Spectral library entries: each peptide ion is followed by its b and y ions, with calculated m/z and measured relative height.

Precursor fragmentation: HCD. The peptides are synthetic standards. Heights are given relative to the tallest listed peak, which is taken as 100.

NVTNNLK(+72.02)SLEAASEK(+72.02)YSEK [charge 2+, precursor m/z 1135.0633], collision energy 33
147.113 -> 15 y1,
214.119 -> 27 b2,
276.155 -> 11 y2,
315.166 -> 7 b3,
363.187 -> 26 y3,
429.209 -> 8 b4,
526.251 -> 35 y4,
543.252 -> 13 b5,
656.336 -> 24 b6,
726.367 -> 42 y5,
855.409 -> 17 y6,
856.452 -> 5 b7,
942.441 -> 49 y7,
1013.479 -> 39 y8,
1084.516 -> 47 y9,
1213.558 -> 45 y10,
1326.642 -> 33 y11,
1413.674 -> 100 y12,
1613.791 -> 40 y13,
1726.875 -> 12 y14,
1840.917 -> 5 y15,
1954.960 -> 5 y16

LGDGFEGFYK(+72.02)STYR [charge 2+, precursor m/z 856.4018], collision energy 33
171.113 -> 10 b2,
175.119 -> 21 y1,
286.140 -> 11 b3,
338.182 -> 7 y2,
343.161 -> 8 b4,
439.230 -> 9 y3,
490.230 -> 3 b5,
526.262 -> 35 y4,
619.272 -> 2 b6,
726.378 -> 32 y5,
889.441 -> 50 y6,
1036.510 -> 25 y7,
1093.531 -> 100 y8,
1222.574 -> 71 y9,
1369.642 -> 12 y10,
1426.664 -> 11 y11,
1541.691 -> 5 y12,
1598.712 -> 7 y13

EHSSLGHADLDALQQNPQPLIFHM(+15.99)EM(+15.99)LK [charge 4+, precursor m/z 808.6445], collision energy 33
147.113 -> 15 y1,
260.197 -> 6 y2,
267.109 -> 53 b2,
354.141 -> 26 b3,
374.672 -> 8 b7++,
407.232 -> 5 y3,
410.688 -> 7 y6++,
441.173 -> 3 b4,
467.704 -> 20 b9++,
505.928 -> 5 y12+++,
524.246 -> 7 b10++,
536.275 -> 4 y4,
540.764 -> 4 y8++,
554.257 -> 4 b5,
572.936 -> 3 b16+++,
581.760 -> 68 b11++,
605.287 -> 4 b17+++,
611.278 -> 7 b6,
617.278 -> 100 b12++,
629.315 -> 4 y15+++,
645.833 -> 48 y10++,
673.820 -> 28 b13++,
683.310 -> 8 y5,
737.850 -> 33 b14++,
748.337 -> 8 b7,
758.389 -> 37 y12++,
801.879 -> 14 b15++,
815.410 -> 11 y13++,
819.374 -> 12 b8,
820.369 -> 18 y6,
858.900 -> 11 b16++,
934.401 -> 10 b9,
943.469 -> 8 y15++,
967.438 -> 47 y7,
1000.011 -> 4 y16++,
1035.529 -> 5 y17++,
1047.485 -> 9 b10,
1080.522 -> 20 y8,
1162.512 -> 17 b11,
1193.606 -> 5 y9,
1233.549 -> 29 b12,
1290.658 -> 81 y10,
1346.634 -> 31 b13,
1348.648 -> 8 b24++,
1474.692 -> 11 b14,
1515.770 -> 11 y12,
1602.751 -> 4 b15

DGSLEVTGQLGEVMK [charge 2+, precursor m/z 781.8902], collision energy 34
147.113 -> 22 y1,
173.056 -> 15 b2,
260.088 -> 68 b3,
278.153 -> 22 y2,
373.172 -> 12 b4,
377.222 -> 19 y3,
502.214 -> 20 b5,
506.264 -> 10 y4,
563.286 -> 39 y5,
601.283 -> 6 b6,
676.370 -> 28 y6,
702.330 -> 5 b7,
804.428 -> 8 y7,
861.450 -> 54 y8,
962.498 -> 100 y9,
1061.566 -> 67 y10,
1190.609 -> 39 y11,
1303.693 -> 3 y12

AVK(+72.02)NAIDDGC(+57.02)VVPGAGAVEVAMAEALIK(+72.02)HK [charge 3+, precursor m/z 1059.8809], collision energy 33
147.113 -> 5 y1,
171.113 -> 6 b2,
284.172 -> 21 y2,
371.229 -> 30 b3,
484.288 -> 33 y3,
485.272 -> 14 b4,
491.290 -> 2 y8++,
556.309 -> 50 b5,
556.810 -> 3 y9++,
597.372 -> 14 y4,
641.863 -> 2 y11++,
669.393 -> 13 b6,
710.456 -> 12 y5,
781.493 -> 14 y6,
784.420 -> 5 b7,
899.447 -> 2 b8,
910.536 -> 18 y7,
932.503 -> 100 y18++,
956.468 -> 3 b9,
981.573 -> 30 y8,
982.038 -> 18 y19++,
1112.613 -> 29 y9,
1183.650 -> 50 y10,
1282.719 -> 22 y11,
1411.761 -> 32 y12,
1510.830 -> 15 y13,
1581.867 -> 8 y14,
1638.888 -> 15 y15,
1766.947 -> 4 y17,
1864.000 -> 63 y18,
1963.068 -> 2 y19

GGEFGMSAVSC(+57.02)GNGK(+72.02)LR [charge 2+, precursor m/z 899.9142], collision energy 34
115.050 -> 35 b2,
175.119 -> 96 y1,
244.093 -> 91 b3,
288.203 -> 35 y2,
391.161 -> 15 b4,
448.183 -> 34 b5,
488.319 -> 13 y3,
545.341 -> 51 y4,
579.223 -> 15 b6,
659.383 -> 16 y5,
716.405 -> 100 y6,
737.292 -> 12 b8,
1408.667 -> 72 y13

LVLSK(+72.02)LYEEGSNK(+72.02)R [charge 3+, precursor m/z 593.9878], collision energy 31
175.119 -> 22 y1,
213.160 -> 40 b2,
288.659 -> 4 y4++,
307.200 -> 5 b5++,
317.169 -> 5 y5++,
326.244 -> 8 b3,
363.742 -> 2 b6++,
375.235 -> 13 y2,
381.691 -> 2 y6++,
413.276 -> 3 b4,
446.212 -> 1 y7++,
489.278 -> 18 y3,
527.744 -> 1 y8++,
576.310 -> 29 y4,
602.827 -> 1 b10++,
613.392 -> 25 b5,
633.331 -> 100 y5,
646.343 -> 1 b11++,
684.344 -> 1 y10++,
703.364 -> 1 b12++,
726.476 -> 19 b6,
727.860 -> 1 y11++,
762.374 -> 68 y6,
889.539 -> 5 b7,
891.417 -> 40 y7,
1018.582 -> 1 b8,
1054.480 -> 23 y8,
1167.564 -> 9 y9,
1367.680 -> 1 y10

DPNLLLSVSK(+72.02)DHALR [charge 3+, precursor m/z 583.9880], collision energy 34
175.119 -> 49 y1,
213.087 -> 29 b2,
248.653 -> 8 y4++,
288.203 -> 8 y2,
327.130 -> 48 b3,
359.240 -> 15 y3,
406.225 -> 9 y6++,
440.214 -> 29 b4,
449.741 -> 45 y7++,
496.299 -> 52 y4,
499.275 -> 29 y8++,
542.791 -> 62 y9++,
553.298 -> 11 b5,
599.333 -> 60 y10++,
611.326 -> 39 y5,
655.875 -> 32 y11++,
666.382 -> 7 b6,
712.417 -> 12 y12++,
811.442 -> 20 y6,
898.474 -> 100 y7,
997.543 -> 31 y8,
1084.575 -> 66 y9,
1197.659 -> 18 y10,
1310.743 -> 4 y11

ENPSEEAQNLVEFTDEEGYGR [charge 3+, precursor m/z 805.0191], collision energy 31
175.119 -> 100 y1,
232.140 -> 34 y2,
244.093 -> 61 b2,
395.204 -> 12 y3,
413.172 -> 2 y7++,
452.225 -> 57 y4,
537.230 -> 7 y9++,
557.220 -> 16 b5,
581.268 -> 35 y5,
686.263 -> 15 b6,
710.310 -> 43 y6,
757.300 -> 25 b7,
825.337 -> 65 y7,
885.358 -> 19 b8,
926.385 -> 57 y8,
999.401 -> 36 b9,
1073.453 -> 54 y9,
1085.482 -> 1 y19++,
1112.485 -> 13 b10,
1202.496 -> 58 y10,
1301.564 -> 26 y11,
1340.596 -> 1 b12,
1414.649 -> 9 y12

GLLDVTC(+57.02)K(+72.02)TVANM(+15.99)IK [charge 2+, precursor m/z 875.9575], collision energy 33
147.113 -> 100 y1,
171.113 -> 77 b2,
260.197 -> 21 y2,
284.197 -> 25 b3,
399.224 -> 70 b4,
521.275 -> 47 y4,
592.312 -> 71 y5,
691.381 -> 34 y6,
792.428 -> 41 y7,
992.544 -> 34 y8

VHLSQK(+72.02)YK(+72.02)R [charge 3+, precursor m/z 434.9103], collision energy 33
175.119 -> 29 y1,
188.121 -> 1 y2++,
237.135 -> 54 b2,
269.653 -> 4 y3++,
350.219 -> 40 b3,
369.711 -> 3 y4++,
375.235 -> 54 y2,
383.216 -> 1 b6++,
437.251 -> 9 b4,
477.256 -> 1 y6++,
538.298 -> 100 y3,
565.309 -> 12 b5,
738.414 -> 18 y4,
765.425 -> 4 b6,
866.473 -> 1 y5,
928.489 -> 1 b7,
953.505 -> 2 y6

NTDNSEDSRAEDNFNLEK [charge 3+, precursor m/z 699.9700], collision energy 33
147.113 -> 71 y1,
216.098 -> 62 b2,
276.155 -> 50 y2,
331.125 -> 6 b3,
389.239 -> 35 y3,
503.282 -> 16 y4,
618.304 -> 4 y10++,
650.351 -> 12 y5,
661.820 -> 77 y11++,
719.334 -> 41 y12++,
764.394 -> 28 y6,
783.855 -> 33 y13++,
827.371 -> 57 y14++,
879.421 -> 14 y7,
884.393 -> 71 y15++,
941.906 -> 100 y16++,
992.430 -> 12 y17++,
1008.463 -> 5 y8,
1079.500 -> 7 y9,
1322.634 -> 5 y11

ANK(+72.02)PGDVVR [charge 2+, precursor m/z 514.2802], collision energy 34
175.119 -> 10 y1,
186.087 -> 9 b2,
274.187 -> 1 y2,
321.682 -> 4 y6++,
373.256 -> 10 y3,
386.203 -> 22 b3,
421.740 -> 8 y7++,
488.283 -> 1 y4,
545.304 -> 11 y5,
642.357 -> 100 y6,
842.473 -> 9 y7

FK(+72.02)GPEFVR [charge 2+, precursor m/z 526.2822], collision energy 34
175.119 -> 13 y1,
274.187 -> 1 y2,
324.179 -> 3 y5++,
348.192 -> 8 b2,
405.213 -> 4 b3,
421.256 -> 6 y3,
452.748 -> 4 y7++,
502.266 -> 1 b4,
550.298 -> 2 y4,
631.309 -> 1 b5,
647.351 -> 17 y5,
704.373 -> 100 y6,
877.445 -> 1 b7,
904.489 -> 13 y7